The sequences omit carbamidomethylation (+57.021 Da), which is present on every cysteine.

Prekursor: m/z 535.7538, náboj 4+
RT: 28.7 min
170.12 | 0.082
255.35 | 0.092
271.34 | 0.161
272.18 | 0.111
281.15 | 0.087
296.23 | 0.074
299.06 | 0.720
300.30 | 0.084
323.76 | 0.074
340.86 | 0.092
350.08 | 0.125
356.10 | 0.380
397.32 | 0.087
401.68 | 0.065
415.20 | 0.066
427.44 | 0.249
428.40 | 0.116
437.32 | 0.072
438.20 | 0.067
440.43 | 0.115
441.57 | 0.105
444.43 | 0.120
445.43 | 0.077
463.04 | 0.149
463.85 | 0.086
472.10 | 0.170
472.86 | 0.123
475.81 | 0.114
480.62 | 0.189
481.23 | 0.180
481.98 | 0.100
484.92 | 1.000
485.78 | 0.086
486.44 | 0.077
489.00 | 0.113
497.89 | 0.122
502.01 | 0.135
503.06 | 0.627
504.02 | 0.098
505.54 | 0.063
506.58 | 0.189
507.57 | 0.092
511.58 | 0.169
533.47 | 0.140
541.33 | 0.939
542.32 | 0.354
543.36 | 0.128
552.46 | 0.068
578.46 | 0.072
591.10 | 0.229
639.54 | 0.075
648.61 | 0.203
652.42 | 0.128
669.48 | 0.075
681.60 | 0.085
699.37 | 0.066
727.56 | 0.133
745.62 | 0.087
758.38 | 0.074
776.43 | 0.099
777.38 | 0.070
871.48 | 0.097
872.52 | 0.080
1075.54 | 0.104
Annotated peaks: y5^2+ 271.34; b4^2+ 299.06; y9^3+ 323.76; y10^3+ 356.10; b3 437.32; y4 444.43; b7^2+ 480.62; y9^2+ 484.92; y10^2+ 533.47; y5 541.33; y5 isotope 542.32; y11^2+ 591.10; y12-H2O^2+ 639.54; y12^2+ 648.61; y6-NH3 or y17^3+ 652.42; y6 669.48; y8 871.48; b8 1075.54
Potential peptides:
* WLHCM[Oxidation]TDDPPTTKPPTAR (firm, 99%)
Modifications: oxidation on M5
Explained intensity: 49%
Bond coverage: 10 of 17
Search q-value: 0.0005
Residues whose order the peaks leave open: W1-H3, M5-T6, P15-R18

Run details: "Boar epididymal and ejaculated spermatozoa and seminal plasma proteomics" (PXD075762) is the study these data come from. Sample organism: Sus scrofa domesticus. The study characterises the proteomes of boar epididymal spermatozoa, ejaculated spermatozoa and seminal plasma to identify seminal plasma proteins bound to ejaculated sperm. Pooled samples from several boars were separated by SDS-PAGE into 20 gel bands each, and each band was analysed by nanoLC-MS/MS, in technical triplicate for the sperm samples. Sample details: strain: Pietrain; material: ejaculated spermatozoa; health: mature fertile; fraction: gel band 17; extract: SDS extraction, SDS-PAGE in-gel tryptic digest. The digest was prepared with trypsin. Fragmentation was carried out by CID, with LTQ Orbitrap Velos as the instrument. Fragment m/z values are accurate only to about 0.5.